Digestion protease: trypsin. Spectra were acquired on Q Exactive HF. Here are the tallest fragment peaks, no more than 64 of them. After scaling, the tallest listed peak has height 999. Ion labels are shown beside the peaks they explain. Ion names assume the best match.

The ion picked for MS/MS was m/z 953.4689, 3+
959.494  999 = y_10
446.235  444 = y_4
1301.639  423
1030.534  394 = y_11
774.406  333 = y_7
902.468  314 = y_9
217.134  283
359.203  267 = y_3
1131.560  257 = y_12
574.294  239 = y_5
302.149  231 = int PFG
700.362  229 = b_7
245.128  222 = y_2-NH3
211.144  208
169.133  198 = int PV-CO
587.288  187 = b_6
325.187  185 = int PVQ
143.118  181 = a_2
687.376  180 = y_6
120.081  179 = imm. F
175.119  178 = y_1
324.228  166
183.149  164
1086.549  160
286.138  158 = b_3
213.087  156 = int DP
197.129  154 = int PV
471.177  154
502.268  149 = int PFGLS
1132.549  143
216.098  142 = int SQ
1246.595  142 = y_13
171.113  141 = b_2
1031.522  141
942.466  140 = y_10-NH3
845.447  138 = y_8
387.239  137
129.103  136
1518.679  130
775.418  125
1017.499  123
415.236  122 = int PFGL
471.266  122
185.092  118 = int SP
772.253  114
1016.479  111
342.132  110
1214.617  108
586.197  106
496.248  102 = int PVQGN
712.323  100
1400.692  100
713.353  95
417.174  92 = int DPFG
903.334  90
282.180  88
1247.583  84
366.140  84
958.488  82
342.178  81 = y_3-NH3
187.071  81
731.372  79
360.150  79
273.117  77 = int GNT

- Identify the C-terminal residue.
  Arginine (R)

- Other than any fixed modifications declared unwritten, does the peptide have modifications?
  No, none to report.

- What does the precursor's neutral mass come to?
  Computed: 2857.385 Da. Method: (m/z − 1.00728) × 3.

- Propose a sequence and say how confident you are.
  GIDPFGLSQTPVQGNTDTAGGASLQSPSR (confident, 99%)

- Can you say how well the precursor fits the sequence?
  The calculated m/z comes out at 953.4687, for an error of +0.2 ppm.

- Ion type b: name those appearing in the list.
  b2, b3, b6 and b7.

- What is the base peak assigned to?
  For m/z 959.494, the assignment is y_10: the last 10 residues (GGASLQSPSR), charge 1+.

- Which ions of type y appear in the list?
  y1, y3, y4, y5, y6, y7, y8, y9, y10, y11, y12 and y13.